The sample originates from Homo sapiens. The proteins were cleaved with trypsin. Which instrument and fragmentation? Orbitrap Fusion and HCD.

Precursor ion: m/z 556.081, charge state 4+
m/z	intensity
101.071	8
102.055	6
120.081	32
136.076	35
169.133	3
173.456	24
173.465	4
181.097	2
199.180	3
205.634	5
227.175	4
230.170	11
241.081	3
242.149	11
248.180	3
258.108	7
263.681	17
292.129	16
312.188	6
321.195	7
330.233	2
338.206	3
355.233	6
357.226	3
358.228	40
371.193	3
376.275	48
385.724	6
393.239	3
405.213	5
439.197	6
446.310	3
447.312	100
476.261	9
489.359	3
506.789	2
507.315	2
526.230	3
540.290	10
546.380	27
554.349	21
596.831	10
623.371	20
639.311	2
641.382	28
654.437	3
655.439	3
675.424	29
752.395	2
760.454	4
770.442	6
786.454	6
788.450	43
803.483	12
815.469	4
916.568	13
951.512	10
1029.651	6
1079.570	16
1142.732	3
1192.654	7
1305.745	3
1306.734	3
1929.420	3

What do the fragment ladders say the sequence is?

The precursor, m/z 556.081 with charge state 4+, has neutral mass 2220.295 Da.

y fragments, read from the C-terminus, starting with one water and one proton (19.018):
y1 376.275: +357.257 = K(+229.16)
y2 447.312: +71.037 = A
y3 546.380: +99.068 = V
y4 675.424: +129.044 = E
y5 803.483: +128.059 = Q
y6 916.568: +113.085 = L/I
y7 1029.651: +113.083 = L/I
y8 1142.732: +113.081 = L/I
From the final y ion to the whole peptide (MH+): 1078.57 = an unresolved gap

Beginning at a proton (1.007), read the b ions from the N-terminus:
b1 358.228: +357.221 = Q with the terminal +229.16
b3 554.349: +196.121 = a mass that would fit P + V
b4 641.382: +87.033 = S
b5 788.450: +147.068 = F
b6 951.512: +163.062 = Y
b7 1079.570: +128.058 = Q
b8 1192.654: +113.084 = L/I
b9 1305.745: +113.091 = L/I

Together the steps give [+229.1629]-Q[196.121 Da]SFYQLLLQEVAK[+229.1629], with each open stretch written as its mass. L is written for L/I.

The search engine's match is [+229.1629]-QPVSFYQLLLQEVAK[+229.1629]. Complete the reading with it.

- PV: calculated 196.121, observed 196.121
Peptide mass: 2220.292 Da (calculated).

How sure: firm
Fragment matches: {"376.28": "y1+", "447.31": "y2+", "546.38": "y3+", "675.42": "y4+", "803.48": "y5+", "916.57": "y6+", "1029.65": "y7+", "1142.73": "y8+", "358.23": "b1+", "554.35": "b3+", "641.38": "b4+", "788.45": "b5+", "951.51": "b6+", "1079.57": "b7+", "1192.65": "b8+", "1305.75": "b9+", "786.45": "y5-NH3+", "393.24": "y5-H2O++", "623.37": "b4-H2O+", "770.44": "b5-H2O+", "330.23": "a1+", "760.45": "a5+", "199.18": "int LL-CO", "227.18": "int LL", "242.15": "int QL", "258.11": "int QE", "292.13": "int YQ", "355.23": "int QLL", "371.19": "int LQE", "405.21": "int YQL", "439.20": "int FYQ", "526.23": "int SFYQ", "101.07": "imm(Q)", "102.06": "imm(E)", "120.08": "imm(F)", "136.08": "imm(Y)", "230.17": "cleaved tag"}